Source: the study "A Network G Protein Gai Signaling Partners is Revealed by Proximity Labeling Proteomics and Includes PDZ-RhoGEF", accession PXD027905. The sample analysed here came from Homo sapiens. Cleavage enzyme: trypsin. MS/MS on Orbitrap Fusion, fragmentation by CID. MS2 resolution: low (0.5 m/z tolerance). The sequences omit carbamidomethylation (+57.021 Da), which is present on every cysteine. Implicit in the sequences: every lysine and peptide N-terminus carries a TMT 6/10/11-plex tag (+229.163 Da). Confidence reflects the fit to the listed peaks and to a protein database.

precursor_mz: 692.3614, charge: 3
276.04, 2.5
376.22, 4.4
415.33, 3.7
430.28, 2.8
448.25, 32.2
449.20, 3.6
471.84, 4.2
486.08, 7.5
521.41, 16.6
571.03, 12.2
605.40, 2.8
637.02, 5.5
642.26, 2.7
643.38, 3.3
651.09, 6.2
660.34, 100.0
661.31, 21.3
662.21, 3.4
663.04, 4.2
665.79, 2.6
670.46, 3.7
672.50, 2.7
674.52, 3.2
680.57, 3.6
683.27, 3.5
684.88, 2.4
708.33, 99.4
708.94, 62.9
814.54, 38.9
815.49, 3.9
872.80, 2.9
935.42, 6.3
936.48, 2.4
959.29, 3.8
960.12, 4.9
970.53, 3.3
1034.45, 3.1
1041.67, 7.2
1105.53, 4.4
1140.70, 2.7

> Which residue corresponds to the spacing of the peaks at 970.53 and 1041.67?
Observed 71.14, residue mass 71.04, matched to alanine (A).

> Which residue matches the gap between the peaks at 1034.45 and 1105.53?
Gap of 71.08 observed, consistent with residue mass 71.04 for alanine (A).

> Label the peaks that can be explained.
y3: 448.25
y5: 660.34
y7: 935.42
y8: 1034.45
y9: 1105.53
y11++: 683.27
b6: 970.53
b7: 1041.67
b7++: 521.41
b8: 1140.70
b8++: 571.03
b9++: 651.09
b10++: 708.33
b12++: 814.54
y3-H2O: 430.28
y5-NH3: 643.38
y3 13C: 449.20
y5 13C: 661.31
y7 13C: 936.48

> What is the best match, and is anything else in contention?
1. LRPNFLAVCDPDWSR (99%)